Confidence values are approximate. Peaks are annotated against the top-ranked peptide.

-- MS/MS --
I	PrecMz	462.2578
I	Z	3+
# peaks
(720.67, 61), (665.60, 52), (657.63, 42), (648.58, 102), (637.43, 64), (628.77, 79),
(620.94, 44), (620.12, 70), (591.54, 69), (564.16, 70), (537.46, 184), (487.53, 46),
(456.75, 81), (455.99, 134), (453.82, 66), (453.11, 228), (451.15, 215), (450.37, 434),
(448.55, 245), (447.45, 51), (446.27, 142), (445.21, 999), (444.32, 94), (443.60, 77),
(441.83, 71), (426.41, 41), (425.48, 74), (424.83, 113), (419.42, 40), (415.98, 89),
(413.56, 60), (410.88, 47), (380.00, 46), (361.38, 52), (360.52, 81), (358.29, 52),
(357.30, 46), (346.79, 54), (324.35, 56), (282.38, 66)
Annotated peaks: b7-18(2+) (415.98), b7(2+) (424.83), y5 (537.46), b5 (564.16)
First choice: EAYLSKRYGAVK (90%)
Error: +0.4 ppm
Explained intensity: 10%
Backbone bonds with an ion: 2 of 11
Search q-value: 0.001
Protein: BUD13 homolog (SELMODRAFT_442338, D8RSN0)
Location: 2-13
Species: Selaginella moellendorffii
Precursor neutral mass: 1383.752 Da
Order not fixed by the main ion series: E1-S5, K6-R7, Y8-K12

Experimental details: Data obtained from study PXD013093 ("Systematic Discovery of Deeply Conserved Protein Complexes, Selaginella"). The specimen is from Selaginella moellendorffii. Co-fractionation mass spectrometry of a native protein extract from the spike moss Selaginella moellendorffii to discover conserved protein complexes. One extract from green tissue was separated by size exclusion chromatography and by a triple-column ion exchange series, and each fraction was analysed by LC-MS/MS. Conditions of this sample: run type: fraction series; material: green tissue; extract: native protein extract, size exclusion chromatography; fraction: SEC fraction 12. Digestion of the proteins employed trypsin. The spectra were recorded on Orbitrap Fusion Lumos. Low-resolution MS/MS; allow 0.5 m/z on fragment masses.